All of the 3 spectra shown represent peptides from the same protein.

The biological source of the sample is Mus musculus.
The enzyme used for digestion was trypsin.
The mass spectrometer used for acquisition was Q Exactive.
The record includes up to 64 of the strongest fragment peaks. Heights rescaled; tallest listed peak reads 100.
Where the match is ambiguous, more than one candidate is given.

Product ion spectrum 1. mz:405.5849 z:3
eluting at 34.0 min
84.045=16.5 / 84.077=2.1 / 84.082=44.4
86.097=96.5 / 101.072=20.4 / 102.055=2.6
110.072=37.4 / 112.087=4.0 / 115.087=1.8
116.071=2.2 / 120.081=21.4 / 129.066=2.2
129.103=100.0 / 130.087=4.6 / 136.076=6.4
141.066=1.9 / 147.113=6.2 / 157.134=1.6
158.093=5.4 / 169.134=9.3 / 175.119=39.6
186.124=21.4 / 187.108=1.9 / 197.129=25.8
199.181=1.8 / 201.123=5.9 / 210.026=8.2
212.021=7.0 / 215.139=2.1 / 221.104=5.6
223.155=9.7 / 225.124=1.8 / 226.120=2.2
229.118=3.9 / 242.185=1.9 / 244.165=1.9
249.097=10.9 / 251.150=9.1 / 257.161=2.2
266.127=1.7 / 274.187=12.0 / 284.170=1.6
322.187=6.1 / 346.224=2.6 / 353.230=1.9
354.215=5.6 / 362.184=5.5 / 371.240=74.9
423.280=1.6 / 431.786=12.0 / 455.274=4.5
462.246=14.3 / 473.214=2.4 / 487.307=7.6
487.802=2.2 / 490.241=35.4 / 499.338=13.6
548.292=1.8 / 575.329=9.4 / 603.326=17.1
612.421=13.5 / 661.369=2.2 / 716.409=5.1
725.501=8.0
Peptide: [Gln->pyro-Glu]-QLQHLLKPVR (confidence 0.99)
Ion assignments: 86.10 = immonium L/I, 371.24 = y3, 84.08 = immonium K-NH3, 175.12 = y1, 110.07 = immonium H, 490.24 = b4, 197.13 = a2, 186.12 = y3²⁺, 101.07 = immonium Q, 603.33 = b5, 84.05 = a1, 462.25 = a4, 499.34 = y4, 612.42 = y5, 274.19 = y2, 431.79 = y7²⁺, 223.16 = int(HL-CO), 575.33 = a5, 251.15 = int(HL), 725.50 = y6, 487.31 = y8-NH3²⁺, 354.22 = y3-NH3, 158.09 = y1-NH3, 716.41 = b6, 112.09 = immonium R-NH3, 473.21 = b4-NH3, 257.16 = y2-NH3, 353.23 = y3-H2O, 242.19 = int(LK), 225.12 = b2, 266.13 = int(QH)

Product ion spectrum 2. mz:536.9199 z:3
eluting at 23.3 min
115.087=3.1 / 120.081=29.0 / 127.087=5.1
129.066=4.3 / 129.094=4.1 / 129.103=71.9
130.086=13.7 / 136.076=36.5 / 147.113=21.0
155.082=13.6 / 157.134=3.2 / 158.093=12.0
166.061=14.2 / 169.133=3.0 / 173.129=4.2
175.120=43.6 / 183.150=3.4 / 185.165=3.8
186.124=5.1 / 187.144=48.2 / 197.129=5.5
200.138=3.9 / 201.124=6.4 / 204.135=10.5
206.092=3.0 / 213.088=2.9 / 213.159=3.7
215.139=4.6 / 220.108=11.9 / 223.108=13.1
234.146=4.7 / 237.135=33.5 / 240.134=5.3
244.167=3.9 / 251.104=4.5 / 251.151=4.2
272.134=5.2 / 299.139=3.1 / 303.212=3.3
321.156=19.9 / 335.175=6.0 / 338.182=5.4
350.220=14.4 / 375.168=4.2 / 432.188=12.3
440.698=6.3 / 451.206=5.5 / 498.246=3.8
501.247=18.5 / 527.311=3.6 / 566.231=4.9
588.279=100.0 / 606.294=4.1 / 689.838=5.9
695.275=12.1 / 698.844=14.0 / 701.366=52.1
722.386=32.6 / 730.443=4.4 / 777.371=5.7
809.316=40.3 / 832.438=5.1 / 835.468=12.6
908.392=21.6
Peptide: AGNAHDENVLSYYR (confidence 0.99)
Ion assignments: 588.28 = y4, 701.37 = y5, 175.12 = y1, 809.32 = b8, 136.08 = immonium Y, 908.39 = b9, 321.16 = y2-NH3, 501.25 = y3, 223.11 = int(SY-CO), 695.28 = b7, 158.09 = y1-NH3, 201.12 = int(LS), 451.21 = b5, 338.18 = y2, 566.23 = b6, 251.10 = int(SY), 129.07 = b2, 173.13 = int(LS-CO), 185.17 = int(VL-CO), 213.16 = int(VL)

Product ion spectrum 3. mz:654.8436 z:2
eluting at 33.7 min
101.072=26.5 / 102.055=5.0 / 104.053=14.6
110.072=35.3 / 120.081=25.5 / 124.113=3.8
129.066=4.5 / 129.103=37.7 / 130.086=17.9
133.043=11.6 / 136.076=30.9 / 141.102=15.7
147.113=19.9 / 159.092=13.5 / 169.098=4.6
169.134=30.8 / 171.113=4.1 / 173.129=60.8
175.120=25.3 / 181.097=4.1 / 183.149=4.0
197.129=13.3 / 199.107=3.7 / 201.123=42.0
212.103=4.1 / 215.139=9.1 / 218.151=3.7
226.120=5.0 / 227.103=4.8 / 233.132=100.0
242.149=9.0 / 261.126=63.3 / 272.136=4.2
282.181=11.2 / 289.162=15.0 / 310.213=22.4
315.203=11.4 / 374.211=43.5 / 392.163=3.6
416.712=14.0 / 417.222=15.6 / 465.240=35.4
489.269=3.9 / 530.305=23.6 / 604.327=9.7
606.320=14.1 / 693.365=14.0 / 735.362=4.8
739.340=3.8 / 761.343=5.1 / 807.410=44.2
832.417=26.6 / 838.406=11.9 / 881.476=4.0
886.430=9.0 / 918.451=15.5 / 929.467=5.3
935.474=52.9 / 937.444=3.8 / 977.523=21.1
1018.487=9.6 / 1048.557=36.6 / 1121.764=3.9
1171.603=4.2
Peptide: M[Oxidation]LLQNYLQNR (confidence 0.99)
Ion assignments: 233.13 = a2, 261.13 = b2, 935.47 = y7, 807.41 = y6, 374.21 = b3, 1048.56 = y8, 136.08 = immonium Y, 101.07 = immonium Q, 175.12 = y1, 530.31 = y4, 310.21 = b3-CH4SO, 417.22 = y3, 918.45 = y7-NH3, 289.16 = y2, 104.05 = immonium M, 693.37 = y5, 197.13 = b2-CH4SO, 242.15 = int(LQ), 272.14 = y2-NH3

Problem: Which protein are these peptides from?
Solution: Inositol 1,4,5-trisphosphate-gated calcium channel ITPR3 (Itpr3, P70227).